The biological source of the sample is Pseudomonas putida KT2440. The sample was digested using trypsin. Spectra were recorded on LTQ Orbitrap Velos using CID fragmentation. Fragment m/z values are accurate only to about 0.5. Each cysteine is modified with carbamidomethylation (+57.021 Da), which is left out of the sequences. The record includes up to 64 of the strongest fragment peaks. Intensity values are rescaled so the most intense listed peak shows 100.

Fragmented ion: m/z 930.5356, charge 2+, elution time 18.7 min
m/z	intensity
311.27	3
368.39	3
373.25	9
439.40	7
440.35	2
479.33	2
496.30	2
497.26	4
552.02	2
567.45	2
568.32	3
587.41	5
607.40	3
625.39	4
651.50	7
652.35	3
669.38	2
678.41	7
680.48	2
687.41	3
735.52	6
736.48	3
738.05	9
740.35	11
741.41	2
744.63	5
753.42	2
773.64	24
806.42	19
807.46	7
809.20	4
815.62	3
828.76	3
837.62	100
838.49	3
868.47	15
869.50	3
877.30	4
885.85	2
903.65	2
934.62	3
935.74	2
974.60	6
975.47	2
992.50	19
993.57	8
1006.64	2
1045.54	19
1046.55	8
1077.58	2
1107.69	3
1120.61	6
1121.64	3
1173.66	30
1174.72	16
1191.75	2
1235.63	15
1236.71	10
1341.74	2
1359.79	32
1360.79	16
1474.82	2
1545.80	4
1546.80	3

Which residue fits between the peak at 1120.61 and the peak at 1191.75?
The step is 71.14; alanine (A) has residue mass 71.04 and matches it.

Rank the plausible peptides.
1. TAAEKPAAKPAAKPAAAKPA 99%

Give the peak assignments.
b18 2+ (837.62), y15 (1359.79), y13-H2O (1173.66), b17 2+ (773.64), y11 (992.50), y9-H2O (806.42), y13-H2O isotope (1174.72), y15 isotope (1360.79), b13 (1235.63), b9 (868.47), b8 (740.35), b13 isotope (1236.71), b4 (373.25), b16 2+ (738.05), y11 isotope (993.57), y12 (1120.61), y11-H2O (974.60), y16 2+ (744.63), b17 (1545.80), y7 (625.39), b17 isotope (1546.80), y7-H2O (607.40), y12 isotope (1121.64), b9 isotope (869.50), b12 (1107.69), y8 (753.42), y13 (1191.75), y15-H2O (1341.74), y15 2+ (680.48), b8 isotope (741.41), b16 (1474.82), b7 (669.38)

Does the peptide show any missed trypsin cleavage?
No site was missed.